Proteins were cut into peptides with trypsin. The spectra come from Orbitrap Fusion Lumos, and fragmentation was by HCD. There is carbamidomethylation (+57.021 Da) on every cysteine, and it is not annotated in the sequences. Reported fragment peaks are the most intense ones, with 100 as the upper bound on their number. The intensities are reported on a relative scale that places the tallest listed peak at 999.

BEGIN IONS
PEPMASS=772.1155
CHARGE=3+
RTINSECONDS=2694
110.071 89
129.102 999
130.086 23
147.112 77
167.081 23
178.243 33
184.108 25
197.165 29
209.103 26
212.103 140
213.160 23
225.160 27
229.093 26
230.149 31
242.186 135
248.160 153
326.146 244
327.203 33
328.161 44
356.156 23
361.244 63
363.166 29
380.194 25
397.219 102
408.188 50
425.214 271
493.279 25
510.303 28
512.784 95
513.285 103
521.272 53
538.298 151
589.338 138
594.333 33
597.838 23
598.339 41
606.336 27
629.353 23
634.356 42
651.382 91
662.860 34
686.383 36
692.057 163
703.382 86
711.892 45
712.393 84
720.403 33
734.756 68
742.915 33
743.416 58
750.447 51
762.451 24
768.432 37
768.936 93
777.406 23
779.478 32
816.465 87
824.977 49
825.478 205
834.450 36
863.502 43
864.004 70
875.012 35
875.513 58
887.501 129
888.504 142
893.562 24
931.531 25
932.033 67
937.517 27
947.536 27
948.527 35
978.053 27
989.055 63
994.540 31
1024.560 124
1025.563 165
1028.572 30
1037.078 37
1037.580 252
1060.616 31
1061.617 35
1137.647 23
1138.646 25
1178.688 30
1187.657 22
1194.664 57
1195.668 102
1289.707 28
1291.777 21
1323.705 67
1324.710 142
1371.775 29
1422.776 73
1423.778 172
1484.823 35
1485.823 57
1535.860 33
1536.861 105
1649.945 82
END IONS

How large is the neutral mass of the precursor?
2313.325 Da; that is (m/z − 1.00728) times 3.

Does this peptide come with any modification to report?
The answer is no.

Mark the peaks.
mz,ion
129.102,y_1-H2O
425.214,int(PNNV)
326.146,int(PNN)
248.160,y_2
538.298,int(PNNVL)
888.504,y_8 isotope
589.338,y_5
242.186,b_2
887.501,y_8
1024.560,y_9
513.285,y_9²⁺ isotope
512.784,y_9²⁺
651.382,int(PNNVLI)
110.071,imm(H)
816.465,y_7
703.382,y_6
147.112,y_1
1422.776,y_13
864.004,b_16²⁺ isotope
1323.705,y_12
361.244,y_3
1194.664,y_11
824.977,y_15²⁺
711.892,y_13²⁺
328.161,int(NNV)
863.502,b_16²⁺
1037.078,y_19²⁺
768.432,y_14²⁺
327.203,int(NVL)
1535.860,y_14
779.478,b_7
230.149,y_2-H2O
1028.572,y_19-NH3²⁺
225.160,b_2-NH3
1138.646,y_10 isotope
931.531,y_17²⁺
762.451,b_7-NH3
130.086,y_1-NH3
597.838,y_11²⁺
1137.647,y_10

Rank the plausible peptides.
LKPNNVLIVEGIHALNPMLTK
Conf.: 0.99
Could also be: none close

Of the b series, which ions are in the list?
b2, b7 and b16.

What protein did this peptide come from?
AAA family ATPase (CTI18_02505, A0A2G8I9X2), residues 389 to 409 (other genes whose proteins hold it: 10).

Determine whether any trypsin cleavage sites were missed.
No.